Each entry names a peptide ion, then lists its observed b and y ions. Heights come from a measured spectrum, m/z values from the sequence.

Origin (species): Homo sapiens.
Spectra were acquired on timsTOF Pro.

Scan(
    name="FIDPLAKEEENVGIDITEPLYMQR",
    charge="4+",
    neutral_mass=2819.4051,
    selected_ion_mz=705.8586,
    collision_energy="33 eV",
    peaks={303.178: (0.31, "y2+"), 376.187: (0.35, "b3+"), 404.213: (1.00, "y6++"), 434.218: (0.38, "y3+"), 473.239: (0.24, "b4+"), 586.324: (0.36, "b5+"), 597.281: (0.46, "y4+"), 633.313: (0.42, "y10++"), 643.817: (0.33, "b11++"), 657.361: (0.35, "b6+"), 693.351: (0.36, "b12++"), 710.365: (0.21, "y5+"), 721.862: (0.37, "b13++"), 778.404: (0.30, "b14++"), 785.456: (0.33, "b7+"), 807.418: (0.61, "y6+"), 936.461: (0.49, "y7+"), 1037.508: (0.22, "y8+"), 1043.541: (0.04, "b9+"), 1082.533: (0.43, "y18++"), 1150.593: (0.28, "y9+")}
)

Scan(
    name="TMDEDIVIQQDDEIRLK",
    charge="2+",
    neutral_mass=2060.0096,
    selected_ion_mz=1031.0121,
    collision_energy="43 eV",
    peaks={416.298: (0.31, "y3+"), 529.382: (1.00, "y4+"), 592.192: (0.48, "b5+"), 658.425: (0.32, "y5+"), 804.344: (0.27, "b7+"), 888.479: (0.29, "y7+"), 917.428: (0.35, "b8+"), 1016.537: (0.17, "y8+"), 1144.596: (0.50, "y9+"), 1403.599: (0.40, "b12+"), 1469.832: (0.35, "y12+")}
)

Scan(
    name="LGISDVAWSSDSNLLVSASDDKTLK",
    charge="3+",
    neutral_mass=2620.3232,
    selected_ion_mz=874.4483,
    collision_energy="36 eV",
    peaks={260.197: (0.48, "y2+"), 284.197: (0.19, "b3+"), 482.751: (0.53, "y9++"), 486.256: (0.79, "b5+"), 585.324: (0.36, "b6+"), 588.827: (0.26, "y11++"), 604.366: (0.40, "y5+"), 645.369: (0.48, "y12++"), 656.361: (0.75, "b7+"), 702.391: (0.67, "y13++"), 719.393: (0.38, "y6+"), 745.907: (0.51, "y14++"), 803.420: (0.37, "y15++"), 806.425: (0.59, "y7+"), 842.441: (0.21, "b8+"), 846.936: (0.81, "y16++"), 890.452: (0.48, "y17++"), 929.473: (0.25, "b9+"), 964.495: (0.40, "y9+"), 983.492: (0.63, "y18++"), 1019.010: (1.00, "y19++"), 1063.563: (0.33, "y10+"), 1068.545: (0.39, "y20++"), 1126.058: (0.31, "y21++"), 1169.574: (0.54, "y22++"), 1176.647: (0.48, "y11+"), 1332.607: (0.47, "b13+")}
)